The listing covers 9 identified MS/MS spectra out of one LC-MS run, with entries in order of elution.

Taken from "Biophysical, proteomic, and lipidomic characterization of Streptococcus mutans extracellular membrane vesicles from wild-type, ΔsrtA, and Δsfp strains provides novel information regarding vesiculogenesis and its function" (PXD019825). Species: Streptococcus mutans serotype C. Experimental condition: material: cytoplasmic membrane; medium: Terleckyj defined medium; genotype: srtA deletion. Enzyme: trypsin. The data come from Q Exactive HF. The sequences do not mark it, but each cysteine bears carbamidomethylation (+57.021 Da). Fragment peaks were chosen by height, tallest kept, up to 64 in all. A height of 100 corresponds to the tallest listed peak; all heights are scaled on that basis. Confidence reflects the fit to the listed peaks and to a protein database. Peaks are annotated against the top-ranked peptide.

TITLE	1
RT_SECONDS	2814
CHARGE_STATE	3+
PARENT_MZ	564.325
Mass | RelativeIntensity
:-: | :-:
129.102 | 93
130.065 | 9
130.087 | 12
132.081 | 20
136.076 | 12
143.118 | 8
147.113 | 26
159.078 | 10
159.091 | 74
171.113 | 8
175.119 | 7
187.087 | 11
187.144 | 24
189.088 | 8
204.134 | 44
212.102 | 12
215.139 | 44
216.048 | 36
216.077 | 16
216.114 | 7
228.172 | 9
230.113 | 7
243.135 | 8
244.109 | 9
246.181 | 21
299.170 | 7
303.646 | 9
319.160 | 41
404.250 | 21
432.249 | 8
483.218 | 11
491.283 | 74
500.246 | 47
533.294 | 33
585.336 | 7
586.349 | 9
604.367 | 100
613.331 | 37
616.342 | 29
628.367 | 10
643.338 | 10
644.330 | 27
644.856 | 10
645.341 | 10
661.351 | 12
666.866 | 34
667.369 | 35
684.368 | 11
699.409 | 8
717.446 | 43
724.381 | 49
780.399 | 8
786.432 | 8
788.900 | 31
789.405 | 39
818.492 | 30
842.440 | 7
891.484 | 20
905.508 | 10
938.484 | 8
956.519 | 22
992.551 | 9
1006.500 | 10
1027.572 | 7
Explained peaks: 147.11 is y1 | 246.18 is y2 | 404.25 is y4 | 491.28 is y5 | 604.37 is y6 | 717.45 is y7 | 818.49 is y8 | 992.55 is y10 | 228.17 is b2 | 628.37 is b6 | 699.41 is b7 | 786.43 is b8 | 129.10 is y1-H2O | 130.09 is y1-NH3 | 586.35 is y6-H2O | 956.52 is b10-H2O
Proposed peptide: VKEGTIASSTLLSGTVK (confidence 0.99)
Mods: none
Apparently also in the isolation window: KADGQLATGWQTIDGK [z=3] - 204.13 is y2 | 319.16 is y3 | 500.25 is b5 | 533.29 is y5 | 613.33 is b6 | 661.35 is y6 | 684.37 is b7 | 842.44 is b9

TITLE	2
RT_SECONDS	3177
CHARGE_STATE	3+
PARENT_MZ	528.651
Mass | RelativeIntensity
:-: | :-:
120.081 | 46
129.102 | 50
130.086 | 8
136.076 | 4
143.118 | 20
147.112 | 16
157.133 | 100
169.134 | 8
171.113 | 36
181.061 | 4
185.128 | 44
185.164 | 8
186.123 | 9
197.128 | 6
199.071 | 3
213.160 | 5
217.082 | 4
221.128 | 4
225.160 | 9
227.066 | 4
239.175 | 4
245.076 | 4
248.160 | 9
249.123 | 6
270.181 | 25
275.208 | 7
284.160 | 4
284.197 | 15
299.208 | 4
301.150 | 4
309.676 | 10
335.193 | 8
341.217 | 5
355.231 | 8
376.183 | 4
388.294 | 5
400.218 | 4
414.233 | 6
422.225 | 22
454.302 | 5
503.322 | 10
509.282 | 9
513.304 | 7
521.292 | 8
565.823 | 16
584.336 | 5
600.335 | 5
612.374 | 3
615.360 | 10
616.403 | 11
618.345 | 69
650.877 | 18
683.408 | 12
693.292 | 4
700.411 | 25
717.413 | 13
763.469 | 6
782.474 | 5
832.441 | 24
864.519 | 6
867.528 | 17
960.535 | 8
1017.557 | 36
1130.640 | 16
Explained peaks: 147.11 is y1 | 248.16 is y2 | 335.19 is y3 | 422.23 is y4 | 521.29 is y5 | 618.35 is y6 | 309.68 is y6++ | 717.41 is y7 | 832.44 is y8 | 960.54 is y9 | 1017.56 is y10 | 509.28 is y10++ | 1130.64 is y11 | 565.82 is y11++ | 615.36 is y12++ | 650.88 is y13++ | 700.41 is y14++ | 185.13 is b2 | 284.20 is b3 | 355.23 is b4 | 454.30 is b5 | 867.53 is b9 | 129.10 is y1-H2O | 130.09 is y1-NH3 | 600.34 is y6-H2O | 157.13 is a2 | 143.12 is VA-CO internal | 169.13 is VP-CO internal | 171.11 is VA internal | 185.16 is IV-CO internal | 186.12 is GK internal | 197.13 is VP internal | 213.16 is IV internal | 270.18 is VAV internal | 284.16 is PVS internal | 299.21 is LGK internal | 301.15 is GKD internal | 341.22 is AVLG internal | 400.22 is GKDV internal | 414.23 is LGKD internal
Proposed peptide: AIVAVLGKDVPVSSTK (confidence 0.99)
Mods: none
Apparently also in the isolation window: ENKQNNFEDETFLDIKK [z=4] - 275.21 is y2 | 388.29 is y3 | 503.32 is y4 | 616.40 is y5 | 763.47 is y6 | 864.52 is y7

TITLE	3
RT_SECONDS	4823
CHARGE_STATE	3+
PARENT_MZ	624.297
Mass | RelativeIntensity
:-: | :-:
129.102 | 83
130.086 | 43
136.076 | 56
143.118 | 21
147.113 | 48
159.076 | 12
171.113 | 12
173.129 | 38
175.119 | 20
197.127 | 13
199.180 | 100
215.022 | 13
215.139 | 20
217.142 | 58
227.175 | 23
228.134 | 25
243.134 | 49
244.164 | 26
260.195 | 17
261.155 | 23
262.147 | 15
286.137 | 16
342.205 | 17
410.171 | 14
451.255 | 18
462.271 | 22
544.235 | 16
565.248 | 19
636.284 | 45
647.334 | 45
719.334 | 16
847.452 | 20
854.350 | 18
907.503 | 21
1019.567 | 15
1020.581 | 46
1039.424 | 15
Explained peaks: 147.11 is y1 | 565.25 is y5 | 636.28 is y6 | 854.35 is y8 | 1039.42 is y10 | 227.18 is b2 | 342.21 is b3 | 129.10 is y1-H2O | 130.09 is y1-NH3 | 199.18 is a2
Proposed peptide: ILDFTELGQAM[Oxidation]ASDSEK (confidence 0.90)
Mods: oxidation on M11

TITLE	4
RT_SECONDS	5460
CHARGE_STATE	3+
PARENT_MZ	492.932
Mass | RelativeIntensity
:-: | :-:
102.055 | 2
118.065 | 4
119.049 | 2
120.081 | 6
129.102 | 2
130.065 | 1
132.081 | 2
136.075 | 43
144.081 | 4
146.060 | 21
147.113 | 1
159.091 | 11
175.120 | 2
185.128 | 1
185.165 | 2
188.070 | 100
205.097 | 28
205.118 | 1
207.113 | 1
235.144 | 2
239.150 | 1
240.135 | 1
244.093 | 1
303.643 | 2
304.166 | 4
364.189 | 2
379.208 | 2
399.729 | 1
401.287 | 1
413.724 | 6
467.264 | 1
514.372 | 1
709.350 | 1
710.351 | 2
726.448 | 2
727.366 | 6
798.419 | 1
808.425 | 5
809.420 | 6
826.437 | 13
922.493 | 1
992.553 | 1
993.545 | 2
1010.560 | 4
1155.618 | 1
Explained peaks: 205.10 is y1 | 304.17 is y2 | 727.37 is b7 | 364.19 is b7++ | 826.44 is b8 | 413.72 is b8++ | 1010.56 is b10 | 239.15 is b2-H2O | 240.14 is b2-NH3 | 467.26 is b4-NH3 | 710.35 is b7-NH3 | 808.43 is b8-H2O | 809.42 is b8-NH3 | 922.49 is b9-NH3 | 992.55 is b10-H2O | 1155.62 is b11-H2O | 185.13 is IA internal | 244.09 is GGE internal | 102.06 is imm(E) | 136.08 is imm(Y) | 159.09 is imm(W)
Proposed peptide: QKNIGGEVIAYVW (confidence 0.90)
Mods: none

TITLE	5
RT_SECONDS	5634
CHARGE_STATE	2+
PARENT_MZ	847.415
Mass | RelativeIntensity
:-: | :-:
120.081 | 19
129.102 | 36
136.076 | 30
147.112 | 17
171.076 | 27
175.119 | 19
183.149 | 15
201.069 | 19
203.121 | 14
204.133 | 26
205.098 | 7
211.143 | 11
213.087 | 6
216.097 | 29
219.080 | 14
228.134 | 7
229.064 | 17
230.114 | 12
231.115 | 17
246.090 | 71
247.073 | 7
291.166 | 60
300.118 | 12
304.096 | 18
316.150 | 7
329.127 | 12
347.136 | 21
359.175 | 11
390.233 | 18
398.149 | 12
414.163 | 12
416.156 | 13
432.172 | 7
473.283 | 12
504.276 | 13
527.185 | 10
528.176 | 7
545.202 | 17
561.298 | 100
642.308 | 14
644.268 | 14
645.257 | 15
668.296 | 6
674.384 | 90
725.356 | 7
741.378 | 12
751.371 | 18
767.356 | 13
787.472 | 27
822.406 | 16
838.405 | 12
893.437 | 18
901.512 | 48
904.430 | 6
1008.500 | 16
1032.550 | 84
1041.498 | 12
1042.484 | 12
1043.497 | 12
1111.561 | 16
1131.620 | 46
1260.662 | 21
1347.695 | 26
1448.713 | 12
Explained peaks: 147.11 is y1 | 204.13 is y2 | 291.17 is y3 | 390.23 is y4 | 504.28 is y5 | 561.30 is y6 | 674.38 is y7 | 787.47 is y8 | 901.51 is y9 | 1032.55 is y10 | 1131.62 is y11 | 1260.66 is y12 | 1347.70 is y13 | 246.09 is b2 | 347.14 is b3 | 129.10 is y1-H2O | 229.06 is b2-NH3 | 329.13 is b3-H2O | 416.16 is b4-H2O | 545.20 is b5-H2O | 644.27 is b6-H2O | 645.26 is b6-NH3 | 838.41 is prec-H2O++ | 203.12 is VM-CO internal | 216.10 is NT internal | 228.13 is NI internal | 231.12 is VM internal | 316.15 is SEV internal | 359.18 is MNI internal | 432.17 is NTSE internal
Proposed peptide: MNTSEVMNIIGNVSGK (confidence 0.99)
Mods: none

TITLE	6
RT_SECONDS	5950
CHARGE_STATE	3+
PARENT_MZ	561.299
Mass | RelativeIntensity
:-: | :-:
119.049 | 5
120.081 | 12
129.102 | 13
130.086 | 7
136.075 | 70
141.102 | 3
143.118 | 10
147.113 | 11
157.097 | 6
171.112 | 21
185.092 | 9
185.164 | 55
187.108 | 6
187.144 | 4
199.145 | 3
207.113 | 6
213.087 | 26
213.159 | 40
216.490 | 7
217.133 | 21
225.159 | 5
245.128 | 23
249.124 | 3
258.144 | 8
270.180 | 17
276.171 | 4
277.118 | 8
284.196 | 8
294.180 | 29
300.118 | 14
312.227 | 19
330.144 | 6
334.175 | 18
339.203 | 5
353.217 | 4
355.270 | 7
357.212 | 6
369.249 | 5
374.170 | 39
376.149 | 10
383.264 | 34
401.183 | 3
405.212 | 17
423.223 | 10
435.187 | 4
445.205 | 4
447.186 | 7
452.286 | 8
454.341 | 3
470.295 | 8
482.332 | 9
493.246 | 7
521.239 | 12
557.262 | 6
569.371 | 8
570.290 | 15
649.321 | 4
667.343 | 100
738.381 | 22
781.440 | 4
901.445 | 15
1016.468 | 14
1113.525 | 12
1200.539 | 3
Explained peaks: 147.11 is y1 | 294.18 is y2 | 423.22 is y3 | 570.29 is y4 | 667.34 is y5 | 334.18 is y5++ | 738.38 is y6 | 901.45 is y7 | 1016.47 is y8 | 1113.53 is y9 | 557.26 is y9++ | 213.16 is b2 | 312.23 is b3 | 383.26 is b4 | 482.33 is b5 | 569.37 is b6 | 781.44 is b8 | 129.10 is y1-H2O | 130.09 is y1-NH3 | 276.17 is y2-H2O | 405.21 is y3-H2O | 185.16 is a2 | 355.27 is a4 | 454.34 is a5 | 143.12 is VA-CO internal | 157.10 is SP-CO internal | 171.11 is VA internal | 185.09 is SP internal | 187.11 is VS internal | 199.15 is VV internal | 213.09 is PD internal | 217.13 is PF-CO internal | 245.13 is PF internal | 249.12 is FE-CO internal | 258.14 is AVS internal | 270.18 is VVA internal | 277.12 is FE internal | 300.12 is SPD internal | 357.21 is VAVS internal | 369.25 is VVAV internal | 374.17 is PFE internal | 376.15 is PDY internal | 445.21 is APFE internal | 447.19 is PDYA internal | 521.24 is PFEF internal | 120.08 is imm(F) | 136.08 is imm(Y)
Proposed peptide: LVVAVSPDYAPFEFK (confidence 0.99)
Mods: none

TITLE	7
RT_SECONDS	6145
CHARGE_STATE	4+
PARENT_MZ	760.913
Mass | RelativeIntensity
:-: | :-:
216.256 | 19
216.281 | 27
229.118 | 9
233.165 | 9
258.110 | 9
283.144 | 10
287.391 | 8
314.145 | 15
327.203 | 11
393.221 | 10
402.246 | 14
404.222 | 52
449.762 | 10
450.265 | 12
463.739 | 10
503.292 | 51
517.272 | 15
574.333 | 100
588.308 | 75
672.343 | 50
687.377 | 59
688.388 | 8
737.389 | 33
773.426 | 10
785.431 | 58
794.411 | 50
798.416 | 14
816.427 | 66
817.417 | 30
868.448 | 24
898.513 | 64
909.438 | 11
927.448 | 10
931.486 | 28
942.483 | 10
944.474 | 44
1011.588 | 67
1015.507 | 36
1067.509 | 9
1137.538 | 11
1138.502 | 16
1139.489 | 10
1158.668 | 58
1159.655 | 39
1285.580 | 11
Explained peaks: 402.25 is y3 | 517.27 is y4 | 588.31 is y5 | 687.38 is y6 | 816.43 is y7 | 944.47 is y8 | 1015.51 is y9 | 672.34 is b6 | 785.43 is b7 | 393.22 is b7++ | 898.51 is b8 | 449.76 is b8++ | 1011.59 is b9 | 1158.67 is b10 | 798.42 is y7-H2O | 927.45 is y8-NH3 | 463.74 is y8-H2O++ | 229.12 is DI internal | 258.11 is QE internal | 327.20 is PTK internal
Proposed peptide: RFPGVDILLFPTKVQGEGAAQEVADNIR (confidence 0.90)
Mods: none

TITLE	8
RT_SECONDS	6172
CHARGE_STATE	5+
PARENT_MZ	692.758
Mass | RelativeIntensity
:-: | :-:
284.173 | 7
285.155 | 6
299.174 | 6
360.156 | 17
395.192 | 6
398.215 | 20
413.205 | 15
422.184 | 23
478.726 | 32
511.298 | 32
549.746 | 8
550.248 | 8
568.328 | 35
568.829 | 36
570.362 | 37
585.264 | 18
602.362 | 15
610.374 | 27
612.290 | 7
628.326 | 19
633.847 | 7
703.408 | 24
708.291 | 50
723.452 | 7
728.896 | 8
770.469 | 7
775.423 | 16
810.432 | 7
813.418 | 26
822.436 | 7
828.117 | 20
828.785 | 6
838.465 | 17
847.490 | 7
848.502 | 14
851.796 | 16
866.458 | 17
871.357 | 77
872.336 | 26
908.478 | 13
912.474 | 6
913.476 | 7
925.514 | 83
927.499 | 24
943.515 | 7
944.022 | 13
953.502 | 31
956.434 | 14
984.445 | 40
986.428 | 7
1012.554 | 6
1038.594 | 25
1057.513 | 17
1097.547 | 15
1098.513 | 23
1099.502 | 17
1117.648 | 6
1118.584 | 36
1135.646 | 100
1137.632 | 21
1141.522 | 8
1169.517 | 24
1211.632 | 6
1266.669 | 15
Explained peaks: 284.17 is y2 | 398.22 is y3 | 511.30 is y4 | 610.37 is y5 | 723.45 is y6 | 925.51 is y8 | 1038.59 is y9 | 1135.65 is y10 | 568.33 is y10++ | 633.85 is y11++ | 708.29 is b6 | 871.36 is b7 | 984.45 is b8 | 549.75 is b9++ | 1169.52 is b10 | 585.26 is b10++ | 1097.55 is b19++ | 908.48 is y8-NH3 | 1117.65 is y10-H2O | 810.43 is y14-NH3++ | 1141.52 is a10 | 285.16 is NAV internal | 413.21 is PISD internal | 550.25 is b9++ 13C | 568.83 is y10++ 13C
Proposed peptide: YGSREDYLNAVNALKEQEIMPISDIVLNHK (confidence 0.99)
Mods: none

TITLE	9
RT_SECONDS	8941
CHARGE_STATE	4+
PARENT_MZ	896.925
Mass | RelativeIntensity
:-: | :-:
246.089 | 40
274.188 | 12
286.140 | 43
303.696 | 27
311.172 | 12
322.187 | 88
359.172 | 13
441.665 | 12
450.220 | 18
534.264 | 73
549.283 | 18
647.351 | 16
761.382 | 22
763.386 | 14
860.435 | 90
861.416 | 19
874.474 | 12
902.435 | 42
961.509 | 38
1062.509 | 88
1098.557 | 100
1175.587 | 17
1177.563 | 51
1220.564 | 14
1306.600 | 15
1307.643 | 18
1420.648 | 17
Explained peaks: 450.22 is y4 | 549.28 is y5 | 763.39 is y7 | 860.44 is y8 | 1062.51 is y10 | 1175.59 is y11 | 246.09 is b2 | 359.17 is b3 | 1420.65 is b12 | 861.42 is b14-H2O++
Proposed peptide: MNIYDQLQAVEDRYEELGELLSDPDVVSDTK (confidence 0.90)
Mods: none
Apparently also in the isolation window: GLDFPNVTLVGVLNADTSLNLPDFR [z=3] - 286.14 is b3 | 322.19 is y2 | 534.26 is y4 | 647.35 is y5 | 874.47 is y7 | 961.51 is y8